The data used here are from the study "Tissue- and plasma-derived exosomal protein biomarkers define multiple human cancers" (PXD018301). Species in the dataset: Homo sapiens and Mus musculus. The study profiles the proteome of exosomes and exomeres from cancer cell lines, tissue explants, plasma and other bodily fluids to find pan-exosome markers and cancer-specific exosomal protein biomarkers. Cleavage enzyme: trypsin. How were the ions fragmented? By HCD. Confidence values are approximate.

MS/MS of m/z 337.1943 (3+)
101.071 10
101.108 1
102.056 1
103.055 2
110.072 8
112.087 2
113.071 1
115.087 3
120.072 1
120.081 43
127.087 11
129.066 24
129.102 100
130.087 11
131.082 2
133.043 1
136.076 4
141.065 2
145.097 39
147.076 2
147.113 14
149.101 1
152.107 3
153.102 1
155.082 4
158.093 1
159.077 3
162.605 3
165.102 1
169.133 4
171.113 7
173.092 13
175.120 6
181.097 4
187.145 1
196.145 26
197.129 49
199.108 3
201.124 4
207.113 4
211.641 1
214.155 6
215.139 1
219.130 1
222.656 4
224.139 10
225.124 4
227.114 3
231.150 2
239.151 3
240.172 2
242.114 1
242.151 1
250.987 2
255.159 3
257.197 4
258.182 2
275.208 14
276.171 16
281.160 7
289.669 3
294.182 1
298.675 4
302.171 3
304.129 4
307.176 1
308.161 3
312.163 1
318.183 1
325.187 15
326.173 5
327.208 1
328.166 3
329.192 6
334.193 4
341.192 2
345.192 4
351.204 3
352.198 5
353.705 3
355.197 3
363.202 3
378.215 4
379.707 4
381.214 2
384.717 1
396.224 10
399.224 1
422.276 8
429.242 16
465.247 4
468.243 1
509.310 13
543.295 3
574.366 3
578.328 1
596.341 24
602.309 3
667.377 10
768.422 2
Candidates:
1) QITASSFKK [0.99]
Calculated mass: 1008.5604 Da | Error: +0.7 ppm | Bond coverage: 7 of 8 | Observed mass: 1008.561 Da
What each peak is: 147.113 [y(1)]; 275.208 [y(2)]; 422.276 [y(3)]; 211.641 [y(3) 2+]; 509.310 [y(4)]; 255.159 [y(4) 2+]; 596.341 [y(5)]; 298.675 [y(5) 2+]; 667.377 [y(6)]; 334.193 [y(6) 2+]; 768.422 [y(7)]; 384.717 [y(7) 2+]; 242.151 [b(2)]; 129.102 [y(1)-H2O]; 130.087 [y(1)-NH3]; 257.197 [y(2)-H2O]; 258.182 [y(2)-NH3]; 578.328 [y(5)-H2O]; 289.669 [y(5)-H2O 2+]; 224.139 [b(2)-H2O]; 225.124 [b(2)-NH3]; 325.187 [b(3)-H2O]; 326.173 [b(3)-NH3]; 396.224 [b(4)-H2O]; 101.071 [a(1)]; 214.155 [a(2)]; 345.192 [internal-SFK-H2O]; 363.202 [internal-SFK]; 101.108 [imm. K]; 120.081 [imm. F]